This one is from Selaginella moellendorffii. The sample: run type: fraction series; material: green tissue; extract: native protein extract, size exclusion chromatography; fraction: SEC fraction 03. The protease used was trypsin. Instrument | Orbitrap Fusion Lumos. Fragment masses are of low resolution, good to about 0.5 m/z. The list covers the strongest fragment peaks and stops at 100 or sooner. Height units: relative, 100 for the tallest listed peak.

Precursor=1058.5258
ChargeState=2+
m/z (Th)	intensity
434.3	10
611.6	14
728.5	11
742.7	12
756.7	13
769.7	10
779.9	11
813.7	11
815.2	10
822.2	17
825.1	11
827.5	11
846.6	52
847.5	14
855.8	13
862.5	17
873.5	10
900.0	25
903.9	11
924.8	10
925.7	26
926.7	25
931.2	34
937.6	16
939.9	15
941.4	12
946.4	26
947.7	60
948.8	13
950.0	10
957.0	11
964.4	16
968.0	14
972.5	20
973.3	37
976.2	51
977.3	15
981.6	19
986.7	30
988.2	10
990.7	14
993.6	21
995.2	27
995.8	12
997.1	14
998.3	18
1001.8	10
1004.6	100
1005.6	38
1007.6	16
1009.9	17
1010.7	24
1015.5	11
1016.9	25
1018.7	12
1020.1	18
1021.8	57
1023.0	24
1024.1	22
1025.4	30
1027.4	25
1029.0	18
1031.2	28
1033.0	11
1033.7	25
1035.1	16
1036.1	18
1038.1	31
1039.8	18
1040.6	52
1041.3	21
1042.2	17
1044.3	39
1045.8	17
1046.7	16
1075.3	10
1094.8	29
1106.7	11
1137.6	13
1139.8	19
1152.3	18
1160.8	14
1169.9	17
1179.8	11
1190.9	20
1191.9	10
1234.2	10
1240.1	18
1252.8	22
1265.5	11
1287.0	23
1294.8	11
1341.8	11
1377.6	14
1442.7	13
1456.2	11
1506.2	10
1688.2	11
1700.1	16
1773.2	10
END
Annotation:
846.6  y9
947.7  y10
1004.6  y11
611.6  b6
1169.9  b12
995.8  b10-H2O
1252.8  b13-H2O
827.5  a8
847.5  y9 isotope
948.8  y10 isotope
1005.6  y11 isotope
Candidates:
- IDAVVIDEASVGTPENSGSGAK (0.90)
Modified residues: none | Chemical formula: C88H146N24O36 | Calculated mass: 2115.0332 Da | Precursor error: +1.8 ppm | Intensity explained: 18% | Bonds covered: 4 of 21 | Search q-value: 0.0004